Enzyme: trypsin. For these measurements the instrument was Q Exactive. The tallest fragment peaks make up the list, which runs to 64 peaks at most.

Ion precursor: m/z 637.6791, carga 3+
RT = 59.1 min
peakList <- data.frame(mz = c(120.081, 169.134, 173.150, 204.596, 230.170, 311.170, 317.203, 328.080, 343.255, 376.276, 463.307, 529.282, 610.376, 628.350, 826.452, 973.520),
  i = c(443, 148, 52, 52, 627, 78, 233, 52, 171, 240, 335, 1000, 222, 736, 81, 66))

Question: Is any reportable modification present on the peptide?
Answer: Yes. Mods: a TMT 6/10/11-plex tag on the N-terminus and a TMT 6/10/11-plex tag on K13.

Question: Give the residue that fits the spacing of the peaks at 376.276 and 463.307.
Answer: The peaks are 87.031 apart, matching serine (S) with residue mass 87.032.

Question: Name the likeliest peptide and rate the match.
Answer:
- (tmt)-SPDVPVNFSEFSK(tmt), probability 99%

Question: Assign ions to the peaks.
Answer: 120.081 F immonium, 230.170 intact tag, 311.170 internal PVN, 317.203 b1, 376.276 y1, 463.307 y2, 529.282 b3, 610.376 y3, 628.350 b4, 826.452 y5, 973.520 y6